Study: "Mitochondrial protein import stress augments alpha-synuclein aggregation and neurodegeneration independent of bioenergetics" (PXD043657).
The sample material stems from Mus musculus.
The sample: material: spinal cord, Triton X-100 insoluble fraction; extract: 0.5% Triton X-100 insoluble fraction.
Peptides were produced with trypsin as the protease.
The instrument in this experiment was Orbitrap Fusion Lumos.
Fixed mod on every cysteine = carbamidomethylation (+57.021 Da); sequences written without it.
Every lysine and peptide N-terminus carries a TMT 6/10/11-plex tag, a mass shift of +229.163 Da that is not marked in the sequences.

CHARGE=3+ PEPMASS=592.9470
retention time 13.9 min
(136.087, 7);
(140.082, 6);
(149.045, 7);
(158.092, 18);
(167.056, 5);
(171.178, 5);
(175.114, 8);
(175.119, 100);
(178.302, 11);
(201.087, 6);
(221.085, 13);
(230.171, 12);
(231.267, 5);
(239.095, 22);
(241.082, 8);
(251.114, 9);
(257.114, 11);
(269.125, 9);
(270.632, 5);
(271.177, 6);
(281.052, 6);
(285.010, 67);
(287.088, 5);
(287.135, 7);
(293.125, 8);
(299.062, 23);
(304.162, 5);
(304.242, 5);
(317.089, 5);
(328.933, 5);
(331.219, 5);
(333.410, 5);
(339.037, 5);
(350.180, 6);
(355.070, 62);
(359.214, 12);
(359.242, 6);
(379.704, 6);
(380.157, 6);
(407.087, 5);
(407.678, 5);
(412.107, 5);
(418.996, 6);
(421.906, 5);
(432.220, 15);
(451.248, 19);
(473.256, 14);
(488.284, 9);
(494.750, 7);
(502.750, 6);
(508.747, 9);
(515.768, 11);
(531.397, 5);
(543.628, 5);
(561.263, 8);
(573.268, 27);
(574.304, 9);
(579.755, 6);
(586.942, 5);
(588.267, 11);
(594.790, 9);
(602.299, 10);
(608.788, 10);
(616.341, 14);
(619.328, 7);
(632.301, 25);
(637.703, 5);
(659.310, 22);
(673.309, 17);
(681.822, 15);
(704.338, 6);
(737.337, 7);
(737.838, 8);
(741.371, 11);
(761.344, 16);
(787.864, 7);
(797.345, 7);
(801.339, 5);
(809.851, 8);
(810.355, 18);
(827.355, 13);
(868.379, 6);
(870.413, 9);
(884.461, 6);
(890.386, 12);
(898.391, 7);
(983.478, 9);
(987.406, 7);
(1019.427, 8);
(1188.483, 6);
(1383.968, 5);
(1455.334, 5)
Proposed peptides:
1. ENEREEEAEQER (secure)
Elemental formula: C67[13C]4H114N21[15N]O31
Intensity explained: 39%
Bonds covered: 11 of 11
From protein: Neurosecretory protein VGF (Vgf, Q0VGU4)
Precursor neutral mass: 1775.819 Da
Order taken from the database: none
Fragment matches:
* 175.119 = y1
* 304.162 = y2
* 432.220 = y3
* 561.263 = y4
* 632.301 = y5
* 761.344 = y6
* 890.386 = y7
* 1019.427 = y8
* 588.267 = y9^2+
* 359.214 = b1
* 473.256 = b2
* 602.299 = b3
* 379.704 = b4^2+
* 508.747 = b6^2+
* 573.268 = b7^2+
* 608.788 = b8^2+
* 673.309 = b9^2+
* 737.337 = b10^2+
* 158.092 = y1-NH3
* 287.135 = y2-NH3
* 579.755 = y9-NH3^2+
* 741.371 = b4-NH3
* 870.413 = b5-NH3
* 331.219 = a1
* 574.304 = a3
* 586.942 = precursor-H2O^3+
* 230.171 = intact tag
* 737.838 = b10^2+ isotope